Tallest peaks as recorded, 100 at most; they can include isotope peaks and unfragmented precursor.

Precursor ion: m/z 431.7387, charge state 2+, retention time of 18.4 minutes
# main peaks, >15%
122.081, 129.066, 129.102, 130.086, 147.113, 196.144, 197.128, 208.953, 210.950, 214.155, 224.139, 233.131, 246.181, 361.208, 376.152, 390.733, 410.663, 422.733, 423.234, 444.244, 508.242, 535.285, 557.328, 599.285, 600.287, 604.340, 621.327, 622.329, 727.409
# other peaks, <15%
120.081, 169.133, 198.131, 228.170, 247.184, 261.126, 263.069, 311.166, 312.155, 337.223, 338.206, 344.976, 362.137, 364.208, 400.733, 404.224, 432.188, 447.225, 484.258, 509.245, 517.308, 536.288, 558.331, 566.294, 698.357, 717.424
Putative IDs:
1. QIIM(ox)DVK 0.99
Modified residues: oxidation on M4 | Formula: C37H67N9O12S | Mass error: -0.2 ppm | Bonds covered: 5 of 6 | Neutral mass: 861.463 Da | Order not shown by the fragments: Q1-I2
Fragment matches: 246.181 is y2, 599.285 is b5-H2O, 621.327 is y5, 508.242 is y4, 557.328 is y5-CH4SO, 147.113 is y1, 422.733 is precursor-H2O^2, 129.102 is y1-H2O, 214.155 is a2, 444.244 is y4-CH4SO, 376.152 is internal-IM(ox)D, 361.208 is y3, 622.329 is y5 isotope, 224.139 is b2-H2O, 600.287 is b5-H2O isotope, 423.234 is precursor-H2O^2 isotope, 130.086 is y1-NH3, 233.131 is internal-IM(ox)-CO, 337.223 is b3-H2O, 338.206 is b3-NH3, 263.069 is internal-M(ox)D, 509.245 is y4 isotope, 362.137 is internal-M(ox)DV, 484.258 is b4-H2O, 311.166 is y5^2, 558.331 is y5-CH4SO isotope, 261.126 is internal-IM(ox), 247.184 is y2 isotope, 228.170 is y2-H2O, 698.357 is b6-H2O

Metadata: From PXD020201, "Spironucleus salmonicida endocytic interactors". The sample was taken from Spironucleus salmonicida. The study looks at the endocytic system of Giardia lamblia and related metamonads, including clathrin heavy chain (CHC) and light chain across lineages. For Spironucleus salmonicida, HA-tagged CHC interactors were identified by native (non-cross-linked) co-immunoprecipitation, with co-IPs from non-transgenic wild-type parasites as controls. Sample conditions: extract: native anti-HA co-immunoprecipitation eluate. The proteins underwent trypsin digestion. Instrument for these spectra: Orbitrap Fusion Lumos.